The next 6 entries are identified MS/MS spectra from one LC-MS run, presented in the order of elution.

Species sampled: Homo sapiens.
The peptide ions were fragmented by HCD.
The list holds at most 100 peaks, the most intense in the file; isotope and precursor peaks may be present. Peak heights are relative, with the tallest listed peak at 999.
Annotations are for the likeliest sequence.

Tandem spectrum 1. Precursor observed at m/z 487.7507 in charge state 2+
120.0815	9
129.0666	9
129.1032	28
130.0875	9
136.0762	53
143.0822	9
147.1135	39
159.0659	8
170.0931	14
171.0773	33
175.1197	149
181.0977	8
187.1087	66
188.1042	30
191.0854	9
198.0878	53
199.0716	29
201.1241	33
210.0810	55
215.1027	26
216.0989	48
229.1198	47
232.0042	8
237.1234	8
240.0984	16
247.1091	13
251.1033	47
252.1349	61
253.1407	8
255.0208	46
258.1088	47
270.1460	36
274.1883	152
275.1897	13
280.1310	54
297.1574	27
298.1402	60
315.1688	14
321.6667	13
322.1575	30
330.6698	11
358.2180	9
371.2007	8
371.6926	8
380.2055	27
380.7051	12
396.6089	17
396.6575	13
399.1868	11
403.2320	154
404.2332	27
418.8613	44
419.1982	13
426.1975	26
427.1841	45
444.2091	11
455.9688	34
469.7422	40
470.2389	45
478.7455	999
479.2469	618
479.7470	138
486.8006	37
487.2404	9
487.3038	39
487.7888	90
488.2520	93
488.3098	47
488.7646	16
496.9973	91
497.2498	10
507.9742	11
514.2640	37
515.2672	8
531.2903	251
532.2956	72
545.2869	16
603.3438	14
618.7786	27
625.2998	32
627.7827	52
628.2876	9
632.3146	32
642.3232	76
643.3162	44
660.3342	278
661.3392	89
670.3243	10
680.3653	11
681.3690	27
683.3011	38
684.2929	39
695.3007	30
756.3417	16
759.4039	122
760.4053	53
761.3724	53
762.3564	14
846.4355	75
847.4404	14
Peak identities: [(175.1197, "y_1"), (187.1087, "internal SV"), (188.1042, "a_2"), (198.0878, "b_2-H2O"), (199.0716, "b_2-NH3"), (201.1241, "internal VE-CO"), (216.0989, "b_2"), (229.1198, "internal VE"), (240.0984, "internal EQ-H2O"), (258.1088, "internal EQ"), (274.1883, "y_2"), (275.1897, "y_2 M+1"), (297.1574, "b_3-H2O"), (298.1402, "b_3-NH3"), (315.1688, "b_3"), (321.6667, "y_5-H2O 2+"), (322.1575, "y_5-NH3 2+"), (330.6698, "y_5 2+"), (371.2007, "y_6-H2O 2+"), (371.6926, "y_6-NH3 2+"), (380.2055, "y_6 2+"), (380.7051, "y_6 2+ M+1"), (403.2320, "y_3"), (404.2332, "y_3 M+1"), (426.1975, "b_4-H2O"), (427.1841, "b_4-NH3"), (444.2091, "b_4"), (478.7455, "precursor-H2O 2+"), (479.2469, "precursor-H2O 2+ M+1"), (479.7470, "precursor-H2O 2+ M+2"), (514.2640, "y_4-NH3"), (515.2672, "y_4-NH3 M+1"), (531.2903, "y_4"), (532.2956, "y_4 M+1"), (642.3232, "y_5-H2O"), (660.3342, "y_5"), (661.3392, "y_5 M+1"), (683.3011, "b_6-H2O"), (684.2929, "b_6-NH3"), (759.4039, "y_6"), (760.4053, "y_6 M+1"), (846.4355, "y_7"), (847.4404, "y_7 M+1")]
Peptide matches:
#1 QSVEQEVR (very high)

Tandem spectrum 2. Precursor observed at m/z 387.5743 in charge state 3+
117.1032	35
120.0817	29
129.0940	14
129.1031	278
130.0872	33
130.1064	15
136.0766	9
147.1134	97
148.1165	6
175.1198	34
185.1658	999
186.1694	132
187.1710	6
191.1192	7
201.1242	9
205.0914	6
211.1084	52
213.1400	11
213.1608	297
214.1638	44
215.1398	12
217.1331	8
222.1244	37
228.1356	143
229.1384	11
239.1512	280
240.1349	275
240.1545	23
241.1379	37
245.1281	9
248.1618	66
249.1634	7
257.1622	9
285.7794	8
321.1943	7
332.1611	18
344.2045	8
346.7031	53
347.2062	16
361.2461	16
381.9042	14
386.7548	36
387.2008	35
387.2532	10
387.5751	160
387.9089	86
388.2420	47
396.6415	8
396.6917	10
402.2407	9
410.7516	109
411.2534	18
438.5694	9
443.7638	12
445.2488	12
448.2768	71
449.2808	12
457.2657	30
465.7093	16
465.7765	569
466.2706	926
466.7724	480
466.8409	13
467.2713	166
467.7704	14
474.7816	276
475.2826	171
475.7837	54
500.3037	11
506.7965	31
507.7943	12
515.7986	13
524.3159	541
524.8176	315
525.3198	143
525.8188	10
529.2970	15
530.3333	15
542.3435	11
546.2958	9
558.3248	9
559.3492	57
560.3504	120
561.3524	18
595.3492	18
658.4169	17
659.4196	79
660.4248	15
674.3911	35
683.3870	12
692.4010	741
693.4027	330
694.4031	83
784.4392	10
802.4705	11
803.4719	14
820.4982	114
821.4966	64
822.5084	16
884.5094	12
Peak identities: [(120.0817, "imm. F"), (129.1031, "y_1-H2O"), (130.0872, "y_1-NH3"), (130.1064, "y_1-H2O M+1"), (147.1134, "y_1"), (148.1165, "y_1 M+1"), (185.1658, "a_2"), (186.1694, "a_2 M+1"), (187.1710, "a_2 M+2"), (201.1242, "internal SL"), (213.1608, "b_2"), (214.1638, "b_2 M+1"), (215.1398, "internal LT"), (217.1331, "internal PF-CO"), (228.1356, "internal VQ"), (229.1384, "internal VQ M+1"), (245.1281, "internal PF"), (248.1618, "y_2"), (249.1634, "y_2 M+1"), (257.1622, "internal QK"), (332.1611, "internal PFS"), (346.7031, "y_6 2+"), (347.2062, "y_6 2+ M+1"), (361.2461, "y_3"), (387.5751, "precursor 3+"), (387.9089, "precursor 3+ M+1"), (388.2420, "precursor 3+ M+2"), (402.2407, "y_7-NH3 2+"), (410.7516, "y_7 2+"), (411.2534, "y_7 2+ M+1"), (445.2488, "internal PFSL"), (448.2768, "y_4"), (449.2808, "y_4 M+1"), (465.7765, "y_8-H2O 2+"), (466.2706, "y_8-NH3 2+"), (466.7724, "y_8-NH3 2+ M+1"), (467.2713, "y_8-NH3 2+ M+2"), (467.7704, "y_8-NH3 2+ M+3"), (474.7816, "y_8 2+"), (475.2826, "y_8 2+ M+1"), (475.7837, "y_8 2+ M+2"), (515.7986, "y_9-NH3 2+"), (524.3159, "y_9 2+"), (524.8176, "y_9 2+ M+1"), (525.3198, "y_9 2+ M+2"), (525.8188, "y_9 2+ M+3"), (546.2958, "internal PFSLT"), (595.3492, "y_5"), (674.3911, "y_6-H2O"), (692.4010, "y_6"), (693.4027, "y_6 M+1"), (694.4031, "y_6 M+2"), (803.4719, "y_7-NH3"), (820.4982, "y_7"), (821.4966, "y_7 M+1")]
Peptide matches:
#1 LVQKPFSLTK (very high)

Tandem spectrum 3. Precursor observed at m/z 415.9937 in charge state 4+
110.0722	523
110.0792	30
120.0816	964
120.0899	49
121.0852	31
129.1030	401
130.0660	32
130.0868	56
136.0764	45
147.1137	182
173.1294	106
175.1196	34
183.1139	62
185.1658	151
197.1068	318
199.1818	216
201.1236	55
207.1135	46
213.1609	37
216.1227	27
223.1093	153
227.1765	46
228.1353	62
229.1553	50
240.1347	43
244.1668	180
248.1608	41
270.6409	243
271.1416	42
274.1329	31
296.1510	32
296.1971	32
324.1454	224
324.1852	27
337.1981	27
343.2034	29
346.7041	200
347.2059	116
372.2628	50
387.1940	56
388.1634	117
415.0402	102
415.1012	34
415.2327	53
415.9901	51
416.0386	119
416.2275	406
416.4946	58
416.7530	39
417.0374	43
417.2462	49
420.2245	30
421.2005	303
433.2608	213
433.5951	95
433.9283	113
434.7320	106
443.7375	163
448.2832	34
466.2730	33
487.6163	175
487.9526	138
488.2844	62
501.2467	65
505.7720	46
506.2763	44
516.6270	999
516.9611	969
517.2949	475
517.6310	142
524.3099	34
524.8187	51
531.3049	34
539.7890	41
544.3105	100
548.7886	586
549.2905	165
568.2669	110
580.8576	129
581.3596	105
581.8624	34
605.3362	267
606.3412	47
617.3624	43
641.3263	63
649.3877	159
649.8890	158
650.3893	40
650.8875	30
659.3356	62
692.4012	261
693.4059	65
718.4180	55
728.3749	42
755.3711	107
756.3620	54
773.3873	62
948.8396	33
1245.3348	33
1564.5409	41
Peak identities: [(110.0722, "imm. H"), (120.0816, "imm. F"), (121.0852, "imm. F M+1"), (129.1030, "y_1-H2O"), (130.0868, "y_1-NH3"), (136.0764, "imm. Y"), (147.1137, "y_1"), (173.1294, "a_2"), (183.1139, "b_2-H2O"), (185.1658, "internal LV-CO"), (201.1236, "b_2"), (213.1609, "internal LV"), (228.1353, "internal VQ"), (248.1608, "y_2"), (346.7041, "y_6 2+"), (347.2059, "y_6 2+ M+1"), (388.1634, "internal SYH"), (415.9901, "precursor 4+"), (433.2608, "y_11 3+"), (433.5951, "y_11 3+ M+1"), (433.9283, "y_11 3+ M+2"), (448.2832, "y_4"), (466.2730, "y_8-NH3 2+"), (487.6163, "y_12 3+"), (487.9526, "y_12 3+ M+1"), (488.2844, "y_12 3+ M+2"), (501.2467, "b_4"), (516.6270, "y_13 3+"), (516.9611, "y_13 3+ M+1"), (517.2949, "y_13 3+ M+2"), (517.6310, "y_13 3+ M+3"), (524.3099, "y_9 2+"), (580.8576, "y_10 2+"), (581.3596, "y_10 2+ M+1"), (581.8624, "y_10 2+ M+2"), (649.3877, "y_11 2+"), (649.8890, "y_11 2+ M+1"), (650.3893, "y_11 2+ M+2"), (650.8875, "y_11 2+ M+3"), (692.4012, "y_6"), (693.4059, "y_6 M+1")]
Peptide matches:
#1 ISYHLVQKPFSLTK (very high)

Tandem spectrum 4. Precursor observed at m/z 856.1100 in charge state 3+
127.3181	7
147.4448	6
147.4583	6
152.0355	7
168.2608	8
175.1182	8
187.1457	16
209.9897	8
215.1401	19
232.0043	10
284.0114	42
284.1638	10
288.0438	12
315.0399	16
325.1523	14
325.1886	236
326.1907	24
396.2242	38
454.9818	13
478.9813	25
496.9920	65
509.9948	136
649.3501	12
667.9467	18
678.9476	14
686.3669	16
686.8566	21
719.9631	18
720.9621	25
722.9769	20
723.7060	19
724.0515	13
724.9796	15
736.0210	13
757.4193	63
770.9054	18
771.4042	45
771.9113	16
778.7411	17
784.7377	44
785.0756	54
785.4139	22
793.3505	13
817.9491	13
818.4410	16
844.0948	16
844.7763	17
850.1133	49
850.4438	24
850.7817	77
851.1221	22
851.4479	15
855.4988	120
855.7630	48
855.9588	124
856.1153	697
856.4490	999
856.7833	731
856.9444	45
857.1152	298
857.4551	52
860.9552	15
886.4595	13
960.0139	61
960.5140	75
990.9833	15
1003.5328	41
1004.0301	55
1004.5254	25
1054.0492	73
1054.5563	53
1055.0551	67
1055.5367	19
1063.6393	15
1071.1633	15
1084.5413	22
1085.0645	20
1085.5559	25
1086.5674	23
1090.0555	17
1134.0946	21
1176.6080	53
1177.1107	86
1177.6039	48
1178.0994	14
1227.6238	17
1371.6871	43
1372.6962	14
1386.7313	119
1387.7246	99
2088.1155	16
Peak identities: [(175.1182, "y_1"), (187.1457, "a_2"), (215.1401, "b_2"), (284.1638, "b_3-H2O"), (757.4193, "y_6"), (784.7377, "y_22 3+"), (785.0756, "y_22 3+ M+1"), (785.4139, "y_22 3+ M+2"), (850.1133, "precursor-H2O 3+"), (850.4438, "precursor-H2O 3+ M+1"), (856.1153, "precursor 3+"), (856.4490, "precursor 3+ M+1"), (856.7833, "precursor 3+ M+2"), (857.1152, "precursor 3+ M+3"), (886.4595, "y_7"), (960.0139, "y_17 2+"), (960.5140, "y_17 2+ M+1"), (1003.5328, "b_20 2+"), (1004.0301, "b_20 2+ M+1"), (1004.5254, "b_20 2+ M+2"), (1054.0492, "y_19 2+"), (1054.5563, "y_19 2+ M+1"), (1055.0551, "y_19 2+ M+2"), (1176.6080, "y_22 2+"), (1177.1107, "y_22 2+ M+1"), (1177.6039, "y_22 2+ M+2"), (1178.0994, "y_22 2+ M+3"), (1371.6871, "y_12"), (1372.6962, "y_12 M+1")]
Peptide matches:
#1 LTSSATSPISHLPGSLMEPVEKER (high)

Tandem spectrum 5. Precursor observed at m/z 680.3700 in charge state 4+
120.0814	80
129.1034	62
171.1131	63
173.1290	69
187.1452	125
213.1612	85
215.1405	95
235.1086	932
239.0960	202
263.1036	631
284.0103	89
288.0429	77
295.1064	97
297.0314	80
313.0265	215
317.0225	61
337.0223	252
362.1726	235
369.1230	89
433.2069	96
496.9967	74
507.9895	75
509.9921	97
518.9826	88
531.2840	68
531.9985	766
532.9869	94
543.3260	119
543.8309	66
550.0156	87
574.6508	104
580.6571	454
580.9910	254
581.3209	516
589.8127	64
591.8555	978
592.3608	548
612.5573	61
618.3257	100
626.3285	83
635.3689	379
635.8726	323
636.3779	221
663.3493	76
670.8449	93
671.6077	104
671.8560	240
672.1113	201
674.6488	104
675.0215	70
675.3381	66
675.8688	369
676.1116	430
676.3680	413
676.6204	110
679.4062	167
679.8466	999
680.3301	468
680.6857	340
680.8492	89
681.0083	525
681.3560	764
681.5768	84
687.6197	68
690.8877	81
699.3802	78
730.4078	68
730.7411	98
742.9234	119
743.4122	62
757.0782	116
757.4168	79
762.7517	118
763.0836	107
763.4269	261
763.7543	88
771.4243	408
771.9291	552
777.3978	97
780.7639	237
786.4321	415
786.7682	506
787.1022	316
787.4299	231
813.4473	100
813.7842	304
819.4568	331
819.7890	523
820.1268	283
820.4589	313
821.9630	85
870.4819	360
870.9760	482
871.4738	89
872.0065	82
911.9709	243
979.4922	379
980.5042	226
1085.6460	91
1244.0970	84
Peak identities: [(120.0814, "imm. F"), (171.1131, "internal VA"), (235.1086, "a_2"), (263.1036, "b_2"), (362.1726, "b_3"), (433.2069, "b_4"), (543.3260, "y_10 2+"), (543.8309, "y_10 2+ M+1"), (580.6571, "y_17 3+"), (580.9910, "y_17 3+ M+1"), (581.3209, "y_17 3+ M+2"), (591.8555, "y_11 2+"), (592.3608, "y_11 2+ M+1"), (635.3689, "y_12 2+"), (635.8726, "y_12 2+ M+1"), (636.3779, "y_12 2+ M+2"), (675.8688, "precursor-H2O 4+"), (676.1116, "precursor-NH3 4+"), (676.3680, "precursor-NH3 4+ M+1"), (676.6204, "precursor-NH3 4+ M+2"), (690.8877, "y_13-NH3 2+"), (730.4078, "y_21 3+"), (730.7411, "y_21 3+ M+1"), (742.9234, "y_14 2+"), (762.7517, "y_22 3+"), (763.0836, "y_22 3+ M+1"), (771.4243, "y_15 2+"), (771.9291, "y_15 2+ M+1"), (786.4321, "y_23 3+"), (786.7682, "y_23 3+ M+1"), (787.1022, "y_23 3+ M+2"), (787.4299, "y_23 3+ M+3"), (813.4473, "y_16-NH3 2+"), (819.4568, "y_24 3+"), (819.7890, "y_24 3+ M+1"), (820.1268, "y_24 3+ M+2"), (820.4589, "y_24 3+ M+3"), (821.9630, "y_16 2+"), (870.4819, "y_17 2+"), (870.9760, "y_17 2+ M+1"), (871.4738, "y_17 2+ M+2"), (979.4922, "b_9"), (980.5042, "b_9 M+1"), (1085.6460, "y_10")]
Peptide matches:
#1 DFVAPHLAQPTGSQSPPPGSKRLAFL (high)

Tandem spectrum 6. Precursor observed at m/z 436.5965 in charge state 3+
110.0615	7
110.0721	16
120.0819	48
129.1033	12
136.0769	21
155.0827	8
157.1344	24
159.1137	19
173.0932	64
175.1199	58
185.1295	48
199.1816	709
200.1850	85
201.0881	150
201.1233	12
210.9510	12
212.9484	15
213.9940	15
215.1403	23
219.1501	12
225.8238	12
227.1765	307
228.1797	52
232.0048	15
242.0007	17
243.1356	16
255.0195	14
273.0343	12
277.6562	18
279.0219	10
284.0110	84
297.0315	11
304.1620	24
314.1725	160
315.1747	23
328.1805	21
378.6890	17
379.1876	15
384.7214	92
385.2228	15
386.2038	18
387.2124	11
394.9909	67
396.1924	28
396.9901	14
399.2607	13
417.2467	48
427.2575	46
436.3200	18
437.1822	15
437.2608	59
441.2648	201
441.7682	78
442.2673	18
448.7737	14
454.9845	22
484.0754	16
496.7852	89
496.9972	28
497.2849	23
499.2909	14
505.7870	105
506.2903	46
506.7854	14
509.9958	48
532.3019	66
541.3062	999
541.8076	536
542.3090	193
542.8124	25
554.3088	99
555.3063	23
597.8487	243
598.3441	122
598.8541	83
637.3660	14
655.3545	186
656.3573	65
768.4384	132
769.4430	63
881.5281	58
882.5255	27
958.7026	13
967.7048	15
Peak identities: [(110.0721, "imm. H"), (157.1344, "internal LA-CO"), (173.0932, "internal AE-CO"), (175.1199, "y_1"), (185.1295, "internal LA"), (199.1816, "a_2"), (200.1850, "a_2 M+1"), (201.0881, "internal AE"), (215.1403, "internal LT"), (227.1765, "b_2"), (228.1797, "b_2 M+1"), (243.1356, "internal EL"), (277.6562, "y_4 2+"), (304.1620, "y_2"), (314.1725, "internal LAE"), (315.1747, "internal LAE M+1"), (328.1805, "y_5 2+"), (384.7214, "y_6 2+"), (385.2228, "y_6 2+ M+1"), (399.2607, "a_4"), (417.2467, "y_3"), (427.2575, "b_4"), (441.2648, "y_7 2+"), (441.7682, "y_7 2+ M+1"), (442.2673, "y_7 2+ M+2"), (496.7852, "y_8-H2O 2+"), (497.2849, "y_8-H2O 2+ M+1"), (505.7870, "y_8 2+"), (506.2903, "y_8 2+ M+1"), (532.3019, "y_9-H2O 2+"), (541.3062, "y_9 2+"), (541.8076, "y_9 2+ M+1"), (542.3090, "y_9 2+ M+2"), (542.8124, "y_9 2+ M+3"), (554.3088, "y_4"), (597.8487, "y_10 2+"), (655.3545, "y_5"), (656.3573, "y_5 M+1"), (768.4384, "y_6"), (769.4430, "y_6 M+1"), (881.5281, "y_7"), (882.5255, "y_7 M+1")]
Peptide matches:
#1 LLAELLTHLER (very high)